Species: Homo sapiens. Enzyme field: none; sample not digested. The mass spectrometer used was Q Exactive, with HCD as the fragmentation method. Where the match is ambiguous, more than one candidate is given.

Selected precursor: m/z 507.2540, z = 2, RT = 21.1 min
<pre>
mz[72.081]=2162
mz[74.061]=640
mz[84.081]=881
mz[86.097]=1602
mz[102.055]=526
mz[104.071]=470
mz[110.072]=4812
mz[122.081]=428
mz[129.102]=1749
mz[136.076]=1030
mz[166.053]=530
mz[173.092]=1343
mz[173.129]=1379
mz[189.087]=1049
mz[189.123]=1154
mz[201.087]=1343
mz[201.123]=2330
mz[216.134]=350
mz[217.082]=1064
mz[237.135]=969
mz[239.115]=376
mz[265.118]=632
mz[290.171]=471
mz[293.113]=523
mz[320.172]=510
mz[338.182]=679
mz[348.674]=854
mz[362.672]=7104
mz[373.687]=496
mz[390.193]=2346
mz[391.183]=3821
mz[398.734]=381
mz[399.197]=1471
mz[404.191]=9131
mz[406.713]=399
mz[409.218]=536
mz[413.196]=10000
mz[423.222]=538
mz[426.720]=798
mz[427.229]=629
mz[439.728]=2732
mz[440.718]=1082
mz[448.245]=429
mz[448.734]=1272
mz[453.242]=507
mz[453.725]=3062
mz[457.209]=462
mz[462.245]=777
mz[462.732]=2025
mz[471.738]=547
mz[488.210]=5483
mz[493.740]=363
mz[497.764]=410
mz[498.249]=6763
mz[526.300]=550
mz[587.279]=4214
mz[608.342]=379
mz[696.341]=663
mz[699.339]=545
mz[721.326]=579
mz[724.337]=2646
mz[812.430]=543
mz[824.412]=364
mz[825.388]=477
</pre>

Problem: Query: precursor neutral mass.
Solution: Applying (m/z − 1.00728) × 2 yields 1012.493 Da.

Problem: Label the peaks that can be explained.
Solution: [(189.123, "y2"), (290.171, "y3"), (427.229, "y4"), (526.300, "y5"), (488.210, "b4"), (587.279, "b5"), (724.337, "b6"), (362.672, "b6 2+"), (825.388, "b7"), (413.196, "b7 2+"), (462.732, "b8 2+"), (409.218, "y4-H2O"), (404.191, "b7-H2O 2+"), (453.725, "b8-H2O 2+"), (696.341, "a6"), (498.249, "parent-H2O 2+"), (173.129, "int(TV-CO)"), (189.087, "int(DT-CO)"), (201.123, "int(TV)"), (217.082, "int(DT)"), (237.135, "int(VH)"), (239.115, "int(HT)"), (320.172, "int(VHT-H2O)"), (338.182, "int(VHT)"), (72.081, "immonium V"), (74.061, "immonium T"), (110.072, "immonium H")]

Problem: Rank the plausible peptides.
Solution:
#1 RDTDVHTVA [almost certain, 99%]

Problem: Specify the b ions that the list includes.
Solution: b4, b5, b6, b7 and b8.